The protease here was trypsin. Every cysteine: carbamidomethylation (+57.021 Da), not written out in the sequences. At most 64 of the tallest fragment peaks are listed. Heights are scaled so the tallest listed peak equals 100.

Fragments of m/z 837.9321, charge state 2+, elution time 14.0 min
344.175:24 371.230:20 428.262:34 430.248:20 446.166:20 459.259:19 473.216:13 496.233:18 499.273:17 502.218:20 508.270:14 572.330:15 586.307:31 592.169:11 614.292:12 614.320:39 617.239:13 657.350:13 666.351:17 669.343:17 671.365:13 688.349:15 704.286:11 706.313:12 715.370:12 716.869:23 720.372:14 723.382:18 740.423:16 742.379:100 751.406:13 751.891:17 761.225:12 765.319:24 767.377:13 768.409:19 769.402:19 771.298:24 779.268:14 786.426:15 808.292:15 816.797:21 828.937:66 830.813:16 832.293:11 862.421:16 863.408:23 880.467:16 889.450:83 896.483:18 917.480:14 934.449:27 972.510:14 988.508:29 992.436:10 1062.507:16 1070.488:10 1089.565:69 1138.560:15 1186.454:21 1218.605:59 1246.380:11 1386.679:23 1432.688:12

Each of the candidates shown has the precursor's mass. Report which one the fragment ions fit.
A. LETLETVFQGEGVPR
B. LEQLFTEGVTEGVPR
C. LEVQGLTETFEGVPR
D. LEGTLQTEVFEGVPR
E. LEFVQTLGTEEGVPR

Answer: A

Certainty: 99%
Peak annotations: 742.379 [y7]; 889.450 [y8]; 1089.565 [y10]; 828.937 [parent-H2O^2]; 1218.605 [y11]; 614.320 [y6]; 428.262 [y4]; 586.307 [b5]; 988.508 [y9]; 344.175 [b3]; 716.869 [y13^2]; 1386.679 [b13-NH3]; 768.409 [b7-H2O]; 669.343 [b6-H2O]; 666.351 [y12^2]; 786.426 [b7]; 657.350 [y12-H2O^2]